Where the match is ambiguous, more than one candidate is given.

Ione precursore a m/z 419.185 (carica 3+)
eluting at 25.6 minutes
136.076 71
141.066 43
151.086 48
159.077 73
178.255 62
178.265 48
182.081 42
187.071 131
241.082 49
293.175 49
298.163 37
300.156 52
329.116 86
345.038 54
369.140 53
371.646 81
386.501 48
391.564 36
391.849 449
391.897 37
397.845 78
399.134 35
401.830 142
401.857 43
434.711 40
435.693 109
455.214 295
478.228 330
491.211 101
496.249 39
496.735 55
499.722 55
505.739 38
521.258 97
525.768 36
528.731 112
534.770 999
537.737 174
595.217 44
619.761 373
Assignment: QEQKFEHM(+15.99)Y
Assignment confidence: 0.99
Chemical formula: C55H78N14O18S; Matched intensity: 28%; Backbone bonds with an ion: 6 of 8; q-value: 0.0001; Protein: ATP-dependent translocase ABCB1 (ABCB1, P08183); Protein positions: 912-920; Protein's organism: Homo sapiens; Order taken from the database: Q1-E2, E6-H7
Fragment annotation:
| m/z | ion |
|---|---|
| 455.214 | b7-H2O++ |
| 537.737 | b8++ |
| 528.731 | b8-H2O++ |
| 435.693 | y6++ |
| 491.211 | y7-NH3++ |
| 329.116 | y2 |
| 371.646 | y5++ |
| 136.076 | immonium Y |
| 499.722 | y7++ |
| 369.140 | b3-NH3 |
| 241.082 | b2-NH3 |
| 595.217 | y4 |
| 182.081 | y1 |
| 496.249 | b4-H2O |

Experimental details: Sample from Homo sapiens. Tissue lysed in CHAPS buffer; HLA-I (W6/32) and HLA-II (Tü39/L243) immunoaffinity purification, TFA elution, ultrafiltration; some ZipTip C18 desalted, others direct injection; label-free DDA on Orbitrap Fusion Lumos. Was there a digestion step? No, the peptides were measured without protease treatment. Fragmentation: CID; instrument: Orbitrap Fusion Lumos.